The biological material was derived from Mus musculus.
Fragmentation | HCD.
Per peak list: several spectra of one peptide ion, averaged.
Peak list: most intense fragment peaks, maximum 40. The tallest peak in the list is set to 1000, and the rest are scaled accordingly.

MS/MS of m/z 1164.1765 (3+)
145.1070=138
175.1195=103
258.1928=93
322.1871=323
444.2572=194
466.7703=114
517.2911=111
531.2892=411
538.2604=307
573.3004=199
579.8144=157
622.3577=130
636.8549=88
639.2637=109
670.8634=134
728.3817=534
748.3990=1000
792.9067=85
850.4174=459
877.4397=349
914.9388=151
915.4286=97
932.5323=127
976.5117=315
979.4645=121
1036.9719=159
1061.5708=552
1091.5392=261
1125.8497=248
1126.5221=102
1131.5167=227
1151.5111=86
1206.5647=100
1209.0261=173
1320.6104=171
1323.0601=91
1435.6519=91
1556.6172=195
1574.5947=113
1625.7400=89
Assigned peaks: 145.1070 [whole tag], 175.1195 [y1+], 258.1928 [b1+], 322.1871 [y2+], 444.2572 [b3+], 466.7703 [b6++], 531.2892 [b7++], 538.2604 [y4+], 573.3004 [b4+], 579.8144 [b8++], 670.8634 [b10-H3PO4++], 728.3817 [b11-H3PO4++], 748.3990 [y6+], 792.9067 [b12-H3PO4++], 850.4174 [b13-H3PO4++], 877.4397 [y7+], 914.9388 [b14-H3PO4++], 915.4286 [b14-H3PO4++ iso1], 932.5323 [b6+], 976.5117 [y8+], 979.4645 [b15-H3PO4++], 1036.9719 [b16-H3PO4++], 1061.5708 [b7+], 1091.5392 [y9+], 1131.5167 [precursor-H3PO4+++], 1151.5111 [b18-H3PO4++], 1206.5647 [y10+], 1209.0261 [b19-H3PO4++], 1320.6104 [y11+], 1323.0601 [b21-H3PO4++], 1435.6519 [y12+]
Proposed peptide: [iTRAQ4plex]-LGEESK[iTRAQ4plex]EPLS[Phospho]DEDEEDNDDVEPISEFR
ID confidence: 0.99
Matched intensity: 86% | Order not shown by the fragments: G2-E3, S5-K6, L9-E15, P22-I23, S24-E25